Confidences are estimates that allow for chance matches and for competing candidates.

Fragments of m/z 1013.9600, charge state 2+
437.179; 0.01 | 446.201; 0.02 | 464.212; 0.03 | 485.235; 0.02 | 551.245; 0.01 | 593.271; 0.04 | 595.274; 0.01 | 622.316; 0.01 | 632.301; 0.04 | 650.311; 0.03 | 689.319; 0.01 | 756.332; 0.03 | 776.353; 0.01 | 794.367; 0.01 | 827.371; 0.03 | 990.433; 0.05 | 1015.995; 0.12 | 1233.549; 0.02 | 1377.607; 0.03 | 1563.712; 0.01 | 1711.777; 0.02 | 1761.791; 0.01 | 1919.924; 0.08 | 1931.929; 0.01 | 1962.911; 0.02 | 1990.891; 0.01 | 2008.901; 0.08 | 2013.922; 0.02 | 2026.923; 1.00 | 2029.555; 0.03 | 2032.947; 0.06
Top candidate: SGTAFSVGSGSVYAYGVM[Oxidation]DR (confidence 0.90)
Chemical formula: C87H131N23O31S | Calculated mass: 2025.9102 Da | Matched intensity: 73% | Bonds covered: 9 of 19 | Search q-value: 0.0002 | Measured neutral mass: 2025.905 Da
Annotated peaks: 2026.92 = parent, 990.43 = y8, 632.30 = b7-H2O, 593.27 = y5, 756.33 = y6, 650.31 = b7, 1377.61 = y13, 827.37 = y7, 464.21 = b5, 1233.55 = y11, 446.20 = b5-H2O, 437.18 = y3, 551.25 = b6, 794.37 = b9, 622.32 = a7, 776.35 = b9-H2O, 1563.71 = y15

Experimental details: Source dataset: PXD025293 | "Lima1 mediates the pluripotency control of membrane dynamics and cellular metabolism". Sample: Mus musculus. Proximity-biotinylated lysates (1 mg) digested with LysC/trypsin; biotinylated peptides enriched with anti-biotin antibody beads; C18 Stage tips; nanoElute C18 90 min gradient; timsTOF Pro positive mode PASEF. Conditions of this sample: treatment: proximity-dependent biotinylation of Lima1 interactors; extract: anti-biotin antibody enrichment of biotinylated peptides. Proteolysis: trypsin. Measured on timsTOF Pro. Peaks come from MaxQuant's processed lists, in which most multiply charged fragments are given as 1+.